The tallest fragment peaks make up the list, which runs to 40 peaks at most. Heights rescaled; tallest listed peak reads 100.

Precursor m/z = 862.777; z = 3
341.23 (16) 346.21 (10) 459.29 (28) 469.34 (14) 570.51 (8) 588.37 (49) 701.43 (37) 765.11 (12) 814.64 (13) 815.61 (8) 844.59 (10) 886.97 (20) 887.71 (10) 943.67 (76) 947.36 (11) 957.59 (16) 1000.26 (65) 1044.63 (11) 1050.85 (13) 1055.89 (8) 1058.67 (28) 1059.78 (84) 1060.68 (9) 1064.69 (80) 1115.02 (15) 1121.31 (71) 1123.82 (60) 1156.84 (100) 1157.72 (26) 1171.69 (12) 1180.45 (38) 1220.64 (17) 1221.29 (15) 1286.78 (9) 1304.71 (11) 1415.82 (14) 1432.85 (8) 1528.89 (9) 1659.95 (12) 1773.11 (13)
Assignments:
346.21: y3
459.29: y4
588.37: y5
701.43: y6
814.64: y7
943.67: y8
1058.67: y9
1171.69: y10
1059.78: y18++
1123.82: y19++
1180.45: y20++
341.23: b3
469.34: b4
957.59: b8
1044.63: b9
1286.78: b11
1415.82: b12
1528.89: b13
765.11: b13++
886.97: b15++
1000.26: b17++
1064.69: b18++
1121.31: b19++
1156.84: b20++
1220.64: b21++
570.51: y5-H2O
1050.85: y18-H2O++
1055.89: b18-H2O++
Candidate sequences:
1. NLIQPEDFSIEEIDEILELAQK [firm, 99%]
Modified residues: none
Theoretical neutral mass: 2585.3112 Da
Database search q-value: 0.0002
Protein match: Aspartate carbamoyltransferase catalytic subunit (pyrB, Q18CS8)
Organism: Clostridioides difficile
Order taken from the database: N1-L2, P5-F8, I10-E11

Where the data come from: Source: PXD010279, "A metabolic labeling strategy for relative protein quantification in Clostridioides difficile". The sample analysed here came from Clostridioides difficile 630. Recorded for this sample: strain: 630Δerm; material: cells; extract: cytosolic protein fraction; medium: brain heart infusion (BHI) complex medium; time: late exponential phase; internal standard: 15N-labelled cells grown on 15N-CDCM. Protease: trypsin. Acquisition: CID on LTQ Orbitrap Velos. The fragment scans are low resolution (about ±0.5 m/z).